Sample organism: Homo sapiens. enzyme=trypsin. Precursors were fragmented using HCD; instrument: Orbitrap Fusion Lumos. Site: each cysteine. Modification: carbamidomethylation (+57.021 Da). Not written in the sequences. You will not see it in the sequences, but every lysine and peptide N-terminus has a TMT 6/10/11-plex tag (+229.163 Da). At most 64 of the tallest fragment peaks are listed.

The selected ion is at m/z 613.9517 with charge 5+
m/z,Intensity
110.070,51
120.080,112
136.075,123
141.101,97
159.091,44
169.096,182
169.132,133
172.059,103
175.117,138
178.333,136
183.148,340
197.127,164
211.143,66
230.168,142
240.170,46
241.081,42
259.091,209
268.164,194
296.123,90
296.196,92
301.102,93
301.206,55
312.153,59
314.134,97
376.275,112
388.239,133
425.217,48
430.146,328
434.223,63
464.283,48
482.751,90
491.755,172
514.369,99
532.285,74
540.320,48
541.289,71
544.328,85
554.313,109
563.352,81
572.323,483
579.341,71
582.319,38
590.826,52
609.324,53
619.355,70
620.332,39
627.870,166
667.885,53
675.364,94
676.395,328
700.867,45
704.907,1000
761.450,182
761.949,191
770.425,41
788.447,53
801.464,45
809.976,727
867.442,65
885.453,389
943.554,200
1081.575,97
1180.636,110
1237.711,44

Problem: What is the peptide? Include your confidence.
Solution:
1. ASPSPTDPVVPAVPIGPPPAGFRDILLR - near certain, 99%

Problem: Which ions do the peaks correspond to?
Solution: 120.080: F immonium, 141.101: internal PA-CO, 169.096: internal PA, 169.132: internal PV-CO, 175.117: y1, 183.148: internal PI-CO, 197.127: internal PV, 211.143: internal PI, 230.168: cleaved tag, 268.164: internal VPA, 296.123: internal PTD-H2O, 296.196: internal PVV, 301.206: b1, 312.153: internal DPV, 314.134: internal PTD, 388.239: b2, 464.283: internal PVVPA, 514.369: y4, 532.285: internal FRDI, 540.320: y15^3+, 544.328: a4, 554.313: b4-H2O, 563.352: internal PVVPAV, 572.323: b4, 579.341: y10^2+, 609.324: internal PTDPVV, 619.355: y11-NH3^2+, 627.870: y11^2+, 667.885: y12-NH3^2+, 676.395: y12^2+, 704.907: y13^2+, 761.450: y14^2+, 761.949: y14^2+ isotope, 770.425: b6, 801.464: y15-NH3^2+, 809.976: y15^2+, 867.442: b7-H2O, 885.453: b7, 943.554: y18^2+, 1081.575: b9, 1180.636: b10, 1237.711: y11-NH3

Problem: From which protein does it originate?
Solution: Pyruvate carboxylase, mitochondrial (PC, P11498), residues 520 to 547.

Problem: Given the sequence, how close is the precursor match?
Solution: The calculated value is m/z 613.9528, and the resulting error is -1.8 ppm.

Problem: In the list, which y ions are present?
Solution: y1, y4, y10, y11, y12, y13, y14, y15 and y18.